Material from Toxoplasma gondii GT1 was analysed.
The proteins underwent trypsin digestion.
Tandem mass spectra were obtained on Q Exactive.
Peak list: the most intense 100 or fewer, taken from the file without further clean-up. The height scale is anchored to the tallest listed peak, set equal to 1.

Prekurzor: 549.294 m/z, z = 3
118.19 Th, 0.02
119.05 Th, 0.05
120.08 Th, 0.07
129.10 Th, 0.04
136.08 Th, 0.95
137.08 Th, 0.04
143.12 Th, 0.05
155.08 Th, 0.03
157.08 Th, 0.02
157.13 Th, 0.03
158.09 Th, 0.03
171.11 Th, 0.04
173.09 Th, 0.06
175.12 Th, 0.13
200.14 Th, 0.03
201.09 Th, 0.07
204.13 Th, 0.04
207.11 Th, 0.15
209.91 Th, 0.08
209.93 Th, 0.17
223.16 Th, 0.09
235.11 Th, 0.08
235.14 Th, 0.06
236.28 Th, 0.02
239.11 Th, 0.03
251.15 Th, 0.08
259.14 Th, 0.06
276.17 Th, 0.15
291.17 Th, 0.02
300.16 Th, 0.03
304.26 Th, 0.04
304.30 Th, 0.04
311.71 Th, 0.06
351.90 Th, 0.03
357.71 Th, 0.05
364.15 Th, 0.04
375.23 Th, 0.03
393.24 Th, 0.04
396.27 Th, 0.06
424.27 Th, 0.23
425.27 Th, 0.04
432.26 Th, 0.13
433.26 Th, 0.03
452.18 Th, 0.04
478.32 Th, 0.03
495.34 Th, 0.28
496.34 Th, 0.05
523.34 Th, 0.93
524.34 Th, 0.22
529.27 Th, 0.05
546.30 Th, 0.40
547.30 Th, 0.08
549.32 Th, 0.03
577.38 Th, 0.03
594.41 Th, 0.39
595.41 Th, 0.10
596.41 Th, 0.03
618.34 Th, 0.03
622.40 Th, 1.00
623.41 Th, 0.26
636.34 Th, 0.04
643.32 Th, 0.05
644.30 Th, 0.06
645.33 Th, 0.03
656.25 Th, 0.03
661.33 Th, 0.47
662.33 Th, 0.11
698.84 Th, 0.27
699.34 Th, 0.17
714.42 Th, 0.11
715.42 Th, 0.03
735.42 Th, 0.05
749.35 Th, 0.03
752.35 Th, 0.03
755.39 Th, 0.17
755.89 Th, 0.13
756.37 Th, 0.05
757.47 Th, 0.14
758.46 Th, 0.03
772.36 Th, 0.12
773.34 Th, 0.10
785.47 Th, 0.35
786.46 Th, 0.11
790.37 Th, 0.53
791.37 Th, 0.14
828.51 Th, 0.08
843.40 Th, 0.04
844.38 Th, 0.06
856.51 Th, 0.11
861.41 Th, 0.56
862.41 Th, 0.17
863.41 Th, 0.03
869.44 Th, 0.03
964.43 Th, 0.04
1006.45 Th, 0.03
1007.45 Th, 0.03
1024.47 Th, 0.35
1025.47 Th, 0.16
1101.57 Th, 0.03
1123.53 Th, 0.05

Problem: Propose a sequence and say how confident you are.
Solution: RGPLVVYAEDNGVTR, 99%

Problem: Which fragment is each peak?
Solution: 136.08 is immonium Y, 137.08 is immonium Y M+1, 155.08 is int. GP, 158.09 is y1-NH3, 173.09 is int. AE-CO, 175.12 is y1, 201.09 is int. AE, 207.11 is int. YA-CO, 235.11 is int. YA, 259.14 is y2-NH3, 276.17 is y2, 311.71 is b6(2+), 364.15 is int. YAE, 375.23 is y3, 393.24 is b7(2+), 396.27 is a4, 424.27 is b4, 425.27 is b4 M+1, 432.26 is y4, 433.26 is y4 M+1, 495.34 is a5, 496.34 is a5 M+1, 523.34 is b5, 524.34 is b5 M+1, 529.27 is y5-NH3, 546.30 is y5, 547.30 is y5 M+1, 594.41 is a6, 595.41 is a6 M+1, 596.41 is a6 M+2, 622.40 is b6, 623.41 is b6 M+1, 643.32 is y6-H2O, 644.30 is y6-NH3, 661.33 is y6, 662.33 is y6 M+1, 757.47 is a7, 772.36 is y7-H2O, 773.34 is y7-NH3, 785.47 is b7, 790.37 is y7, 791.37 is y7 M+1, 828.51 is a8, 843.40 is y8-H2O, 844.38 is y8-NH3, 856.51 is b8, 861.41 is y8, 862.41 is y8 M+1, 863.41 is y8 M+2, 1006.45 is y9-H2O, 1007.45 is y9-H2O M+1, 1024.47 is y9, 1025.47 is y9 M+1, 1123.53 is y10

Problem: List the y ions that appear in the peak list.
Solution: y1, y2, y3, y4, y5, y6, y7, y8, y9 and y10.

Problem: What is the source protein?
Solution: Ribosomal protein RPL4 (TGGT1_309120, A0A125YTR1), residues 206 to 220.

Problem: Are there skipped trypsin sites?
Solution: The peptide has 1, after R1.